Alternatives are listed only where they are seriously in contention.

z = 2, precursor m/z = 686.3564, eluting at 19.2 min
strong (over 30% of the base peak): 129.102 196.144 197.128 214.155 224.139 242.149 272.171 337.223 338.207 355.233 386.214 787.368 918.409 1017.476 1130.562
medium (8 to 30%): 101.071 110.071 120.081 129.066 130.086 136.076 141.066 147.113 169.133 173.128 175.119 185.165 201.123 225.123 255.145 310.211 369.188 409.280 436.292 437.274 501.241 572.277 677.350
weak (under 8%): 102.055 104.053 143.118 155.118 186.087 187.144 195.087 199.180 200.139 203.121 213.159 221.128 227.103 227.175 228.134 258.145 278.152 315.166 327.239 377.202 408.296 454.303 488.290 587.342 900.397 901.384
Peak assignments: [(175.119, "y1 +R"), (272.171, "y2 +P"), (386.214, "y3 +N"), (501.241, "y4 +D"), (572.277, "y5 +A"), (787.368, "y7 +TN"), (918.409, "y8 +M"), (1017.476, "y9 +V"), (1130.562, "y10 +L"), (242.149, "b2 +QL"), (355.233, "b3 +L"), (454.303, "b4 +V"), (255.145, "y2-NH3"), (369.188, "y3-NH3"), (900.397, "y8-H2O"), (901.384, "y8-NH3"), (224.139, "b2-H2O"), (225.123, "b2-NH3"), (337.223, "b3-H2O"), (338.207, "b3-NH3"), (436.292, "b4-H2O"), (437.274, "b4-NH3"), (101.071, "a1"), (214.155, "a2"), (327.239, "a3"), (677.350, "p-H2O²⁺"), (185.165, "int. LV-CO"), (186.087, "int. NA"), (199.180, "int. LL-CO"), (213.159, "int. LV"), (227.175, "int. LL"), (104.053, "imm(M)")]
Ranked matches:
* QLLVMTNADNPR (0.99)
Mods: none | Formula: C57H98N18O19S | Theoretical neutral mass: 1370.6976 Da | Backbone bonds with an ion: 9 of 11 | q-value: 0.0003

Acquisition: The peptides result from digestion with trypsin. Mass spectrometer: Q Exactive. Fragmentation method: HCD.